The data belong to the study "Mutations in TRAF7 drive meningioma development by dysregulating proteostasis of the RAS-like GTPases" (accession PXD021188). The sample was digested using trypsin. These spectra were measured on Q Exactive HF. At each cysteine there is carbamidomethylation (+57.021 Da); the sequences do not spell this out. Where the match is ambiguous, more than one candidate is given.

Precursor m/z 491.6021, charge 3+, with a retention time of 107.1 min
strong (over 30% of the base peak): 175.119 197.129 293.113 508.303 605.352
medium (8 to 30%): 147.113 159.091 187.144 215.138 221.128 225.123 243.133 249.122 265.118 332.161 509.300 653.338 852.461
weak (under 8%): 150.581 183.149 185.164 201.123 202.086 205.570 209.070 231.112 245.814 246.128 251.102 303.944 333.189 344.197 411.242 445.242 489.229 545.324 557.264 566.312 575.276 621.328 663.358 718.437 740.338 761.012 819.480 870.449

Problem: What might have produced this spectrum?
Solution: YEITFTLPPVHR
Reliability: 99%

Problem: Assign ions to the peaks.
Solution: y1+ (175.119), int IT-CO (187.144), int PV (197.129), int IT (215.138), int TF-CO (221.128), int EI-H2O (225.123), int TF-H2O (231.112), int EI (243.133), int TF (249.122), a2+ (265.118), b2+ (293.113), y3+ (411.242), b4-H2O+ (489.229), y4+ (508.303), y5+ (605.352), y6+ (718.437), y7+ (819.480)

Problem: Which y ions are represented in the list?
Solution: y1, y3, y4, y5, y6 and y7.

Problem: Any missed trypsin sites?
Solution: No, none.